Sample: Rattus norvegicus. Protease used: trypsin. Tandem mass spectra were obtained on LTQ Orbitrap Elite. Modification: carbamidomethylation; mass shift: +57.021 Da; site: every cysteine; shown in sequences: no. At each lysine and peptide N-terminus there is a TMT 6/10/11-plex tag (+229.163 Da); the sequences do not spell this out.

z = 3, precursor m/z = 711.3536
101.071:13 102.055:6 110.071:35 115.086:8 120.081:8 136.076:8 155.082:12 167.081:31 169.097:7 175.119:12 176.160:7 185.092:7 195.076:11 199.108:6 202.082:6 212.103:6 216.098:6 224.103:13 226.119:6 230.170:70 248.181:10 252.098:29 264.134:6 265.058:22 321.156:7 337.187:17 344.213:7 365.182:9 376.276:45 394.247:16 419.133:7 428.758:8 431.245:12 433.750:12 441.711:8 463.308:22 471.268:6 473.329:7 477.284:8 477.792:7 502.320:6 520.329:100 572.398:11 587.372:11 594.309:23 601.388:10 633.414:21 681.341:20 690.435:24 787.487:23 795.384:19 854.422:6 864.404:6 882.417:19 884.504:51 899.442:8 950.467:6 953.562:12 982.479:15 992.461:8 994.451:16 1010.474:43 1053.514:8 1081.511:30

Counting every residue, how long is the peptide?
16 residues.

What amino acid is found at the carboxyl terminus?
Lysine, K.

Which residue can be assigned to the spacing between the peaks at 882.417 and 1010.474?
Here the gap is 128.057, a match for glutamine (Q) with its residue mass of 128.059.

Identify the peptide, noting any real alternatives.
NSYSNSQAPS(ph)PGLGSK - 99%

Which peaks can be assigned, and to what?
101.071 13 Q immonium
102.055 6 n/a
110.071 35 n/a
115.086 8 n/a
120.081 8 n/a
136.076 8 Y immonium
155.082 12 internal PG
167.081 31 n/a
169.097 7 internal AP
175.119 12 n/a
176.160 7 n/a
185.092 7 n/a
195.076 11 n/a
199.108 6 n/a
202.082 6 internal SN
212.103 6 n/a
216.098 6 internal SQ
224.103 13 n/a
226.119 6 n/a
230.170 70 cleaved tag
248.181 10 n/a
252.098 29 n/a
264.134 6 n/a
265.058 22 internal PS(ph)
321.156 7 n/a
337.187 17 n/a
344.213 7 b1
365.182 9 n/a
376.276 45 y1
394.247 16 y6^2+
419.133 7 internal PS(ph)PG
428.758 8 y7-H3PO4^2+
431.245 12 b2
433.750 12 n/a
441.711 8 n/a
463.308 22 y2
471.268 6 n/a
473.329 7 n/a
477.284 8 y8-H3PO4^2+
477.792 7 n/a
502.320 6 y3-H2O
520.329 100 y3
572.398 11 n/a
587.372 11 n/a
594.309 23 b3
601.388 10 n/a
633.414 21 y4
681.341 20 b4
690.435 24 y5
787.487 23 y6
795.384 19 b5
854.422 6 a6
864.404 6 b6-H2O
882.417 19 b6
884.504 51 n/a
899.442 8 n/a
950.467 6 n/a
953.562 12 y8-H3PO4
982.479 15 a7
992.461 8 b7-H2O
994.451 16 n/a
1010.474 43 b7
1053.514 8 a8
1081.511 30 b8

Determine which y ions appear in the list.
y1, y2, y3, y4, y5 and y6.

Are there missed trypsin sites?
The peptide contains none.

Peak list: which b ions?
b1, b2, b3, b4, b5, b6, b7 and b8.